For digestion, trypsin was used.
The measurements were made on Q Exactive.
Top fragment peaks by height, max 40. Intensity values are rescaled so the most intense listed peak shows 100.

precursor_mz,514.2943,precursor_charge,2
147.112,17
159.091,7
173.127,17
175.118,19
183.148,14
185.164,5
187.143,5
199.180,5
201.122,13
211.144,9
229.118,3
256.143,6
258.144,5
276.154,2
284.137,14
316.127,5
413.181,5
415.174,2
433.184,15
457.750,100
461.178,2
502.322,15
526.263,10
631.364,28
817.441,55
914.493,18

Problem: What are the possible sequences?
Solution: LPWELLEK
Confidence: 0.99

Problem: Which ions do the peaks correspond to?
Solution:
m/z 147.11: y1
m/z 159.09: immonium W
m/z 183.15: a2
m/z 211.14: b2
m/z 256.14: int. PW-CO
m/z 258.14: y2-H2O
m/z 276.15: y2
m/z 284.14: int. PW
m/z 316.13: int. WE
m/z 413.18: int. PWE
m/z 457.75: y7^2
m/z 502.32: y4
m/z 526.26: b4
m/z 631.36: y5
m/z 817.44: y6
m/z 914.49: y7